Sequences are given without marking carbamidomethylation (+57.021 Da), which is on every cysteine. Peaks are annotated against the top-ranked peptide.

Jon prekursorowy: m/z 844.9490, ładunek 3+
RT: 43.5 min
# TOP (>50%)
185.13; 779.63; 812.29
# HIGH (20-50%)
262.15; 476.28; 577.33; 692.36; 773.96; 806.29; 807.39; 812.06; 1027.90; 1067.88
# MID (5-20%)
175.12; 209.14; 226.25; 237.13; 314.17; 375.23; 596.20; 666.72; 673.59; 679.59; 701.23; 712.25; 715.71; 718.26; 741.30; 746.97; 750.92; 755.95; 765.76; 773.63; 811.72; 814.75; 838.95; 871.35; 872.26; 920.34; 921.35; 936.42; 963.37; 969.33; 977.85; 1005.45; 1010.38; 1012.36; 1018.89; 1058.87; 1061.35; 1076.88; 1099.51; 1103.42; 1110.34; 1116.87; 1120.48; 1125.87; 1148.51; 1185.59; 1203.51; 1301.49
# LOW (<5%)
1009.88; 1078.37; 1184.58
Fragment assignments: y1 at 175.12; y2 at 262.15; y3 at 375.23; y4 at 476.28; y5 at 577.33; y6 at 692.36; y7 at 807.39; y8 at 936.42; y9 at 1103.42; y16^2 at 969.33; y18^2 at 1110.34; b2 at 185.13; b3 at 314.17; b5 at 596.20; b12^2 at 715.71; y9-H3PO4 at 1005.45; y10-H3PO4 at 1120.48; y11-H3PO4 at 1301.49; y16-H3PO4^2 at 920.34; y17-H3PO4^2 at 977.85; y18-H3PO4^2 at 1061.35; y19-H3PO4^2 at 1125.87; b12-H3PO4^2 at 666.72; b14-H3PO4^2 at 814.75; b15-H3PO4^2 at 872.26; parent-H3PO4^3 at 812.29; parent-H2O^3 at 838.95
Leading candidate: ALES(ph)DGDHNDT(ph)DS(ph)EDDTTLSR (very strong)
Chemical formula: C88H140N27O54P3 | Theoretical neutral mass: 2531.8252 Da | Precursor error: -0.0 ppm | Explained intensity: 52% | Bond coverage: 12 of 20 | Measured neutral mass: 2531.825 Da | Stretches of unproven order: A1-L2, S4-D5, G6-D12

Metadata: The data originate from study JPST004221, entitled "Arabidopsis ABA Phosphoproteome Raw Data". The biological source of the sample is Arabidopsis thaliana. Sample details: strain: Col-0; genotype: wild type; material: root; treatment: abscisic acid (ABA); dose: 50 µM; time: 0 min; extract: phosphopeptide enrichment (HAMMOC). Digestion: trypsin. These are HCD spectra acquired on Q Exactive.